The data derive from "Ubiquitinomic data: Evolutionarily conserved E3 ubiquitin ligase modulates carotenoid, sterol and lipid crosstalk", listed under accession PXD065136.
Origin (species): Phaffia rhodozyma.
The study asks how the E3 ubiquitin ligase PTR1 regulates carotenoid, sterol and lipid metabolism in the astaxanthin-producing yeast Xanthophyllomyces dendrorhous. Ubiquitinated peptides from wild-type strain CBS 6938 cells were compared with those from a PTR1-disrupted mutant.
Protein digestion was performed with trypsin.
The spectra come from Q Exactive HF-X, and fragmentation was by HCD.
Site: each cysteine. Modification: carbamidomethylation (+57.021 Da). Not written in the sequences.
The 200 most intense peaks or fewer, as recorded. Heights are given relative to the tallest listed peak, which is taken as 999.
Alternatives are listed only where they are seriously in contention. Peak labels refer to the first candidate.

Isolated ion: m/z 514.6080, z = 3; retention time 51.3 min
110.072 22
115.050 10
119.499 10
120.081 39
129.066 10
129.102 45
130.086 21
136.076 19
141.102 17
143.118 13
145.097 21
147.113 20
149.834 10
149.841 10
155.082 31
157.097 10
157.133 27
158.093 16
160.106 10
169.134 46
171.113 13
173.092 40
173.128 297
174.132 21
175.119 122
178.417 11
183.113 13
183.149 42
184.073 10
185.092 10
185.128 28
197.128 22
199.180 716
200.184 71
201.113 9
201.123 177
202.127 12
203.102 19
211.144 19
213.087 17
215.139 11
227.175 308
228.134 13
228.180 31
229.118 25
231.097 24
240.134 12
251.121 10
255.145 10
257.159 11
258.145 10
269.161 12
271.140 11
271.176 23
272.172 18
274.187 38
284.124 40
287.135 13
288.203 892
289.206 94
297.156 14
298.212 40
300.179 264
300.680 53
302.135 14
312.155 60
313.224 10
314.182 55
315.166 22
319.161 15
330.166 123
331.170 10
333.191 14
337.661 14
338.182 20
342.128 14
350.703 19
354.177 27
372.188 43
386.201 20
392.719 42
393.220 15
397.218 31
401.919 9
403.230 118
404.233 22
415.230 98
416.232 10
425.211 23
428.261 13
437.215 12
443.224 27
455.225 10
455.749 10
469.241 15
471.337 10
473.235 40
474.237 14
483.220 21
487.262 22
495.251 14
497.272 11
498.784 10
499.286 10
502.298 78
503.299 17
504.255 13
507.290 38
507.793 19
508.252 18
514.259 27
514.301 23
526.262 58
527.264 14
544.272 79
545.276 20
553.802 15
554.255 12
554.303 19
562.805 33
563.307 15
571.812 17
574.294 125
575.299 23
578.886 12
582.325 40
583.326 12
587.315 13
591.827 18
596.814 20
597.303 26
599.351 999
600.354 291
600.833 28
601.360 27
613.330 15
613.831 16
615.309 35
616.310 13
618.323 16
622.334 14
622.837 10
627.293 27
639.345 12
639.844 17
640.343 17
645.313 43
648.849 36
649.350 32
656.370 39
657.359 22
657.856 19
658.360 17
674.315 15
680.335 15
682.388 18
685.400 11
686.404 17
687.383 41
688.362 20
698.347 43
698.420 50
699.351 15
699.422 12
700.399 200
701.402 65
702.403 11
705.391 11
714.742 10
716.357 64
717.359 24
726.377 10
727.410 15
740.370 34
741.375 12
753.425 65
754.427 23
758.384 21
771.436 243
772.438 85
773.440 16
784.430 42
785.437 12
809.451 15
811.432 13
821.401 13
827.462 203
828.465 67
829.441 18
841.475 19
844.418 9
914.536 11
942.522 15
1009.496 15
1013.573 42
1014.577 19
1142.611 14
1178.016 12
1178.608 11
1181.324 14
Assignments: y1+ = 175.119, y2+ = 272.172, y4+ = 487.262, y5+ = 574.294, y6+ = 687.383, y7+ = 784.430, y7++ = 392.719, b2+ = 201.123, b3+ = 338.182, b7+ = 758.384, y1-NH3+ = 158.093, y2-NH3+ = 255.145, b2-H2O+ = 183.113, b6-H2O+ = 627.293, b7-H2O+ = 740.370, a2+ = 173.128, imm. H = 110.072, imm. Y = 136.076, a2+ iso1 = 174.132, b2+ iso1 = 202.127, y7++ iso1 = 393.220, y5+ iso1 = 575.299, b7-H2O+ iso1 = 741.375, y7+ iso1 = 785.437
Best hit: TVHYGSIPLSTNPR (strong, 90%)
Chemical formula: C68H108N20O21
Theoretical neutral mass: 1540.7998 Da
Mass error: +1.5 ppm
Cleavages seen: 8 of 13